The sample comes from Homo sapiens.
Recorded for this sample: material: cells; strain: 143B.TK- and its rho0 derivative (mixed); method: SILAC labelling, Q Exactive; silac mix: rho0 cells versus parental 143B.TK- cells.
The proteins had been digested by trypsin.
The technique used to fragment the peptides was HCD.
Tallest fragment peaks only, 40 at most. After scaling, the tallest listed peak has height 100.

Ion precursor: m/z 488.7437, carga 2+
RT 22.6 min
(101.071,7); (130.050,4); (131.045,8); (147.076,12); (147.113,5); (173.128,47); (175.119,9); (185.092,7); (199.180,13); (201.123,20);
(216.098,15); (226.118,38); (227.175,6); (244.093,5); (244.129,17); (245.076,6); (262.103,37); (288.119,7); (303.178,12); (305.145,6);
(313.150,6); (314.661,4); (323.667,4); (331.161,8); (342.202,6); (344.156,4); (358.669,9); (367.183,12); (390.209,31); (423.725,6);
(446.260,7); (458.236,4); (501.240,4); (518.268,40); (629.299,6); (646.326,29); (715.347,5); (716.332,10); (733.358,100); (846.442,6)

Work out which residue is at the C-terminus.
R (arginine).

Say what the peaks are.
175.119 (y1); 303.178 (y3); 390.209 (y4); 518.268 (y5); 646.326 (y6); 323.667 (y6^2); 733.358 (y7); 367.183 (y7^2); 846.442 (y8); 423.725 (y8^2); 131.045 (b1); 244.129 (b2); 331.161 (b3); 501.240 (y5-NH3); 629.299 (y6-NH3); 314.661 (y6-H2O^2); 715.347 (y7-H2O); 716.332 (y7-NH3); 358.669 (y7-NH3^2); 226.118 (b2-H2O); 313.150 (b3-H2O); 173.128 (internal IS-CO); 201.123 (internal IS); 216.098 (internal SQ); 344.156 (internal SQQ); 101.071 (imm(Q))

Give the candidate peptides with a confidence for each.
[Carbamyl]-SISQQSGAR
P(correct): 0.99
Also possible: none close

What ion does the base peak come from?
The identity of the m/z 733.358 peak is y7: the last 7 residues (SQQSGAR), charge 1+.

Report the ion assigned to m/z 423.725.
The m/z 423.725 peak is y8^2, meaning the last 8 residues (ISQQSGAR), charge 2+.

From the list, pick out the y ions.
y1, y3, y4, y5, y6, y7 and y8.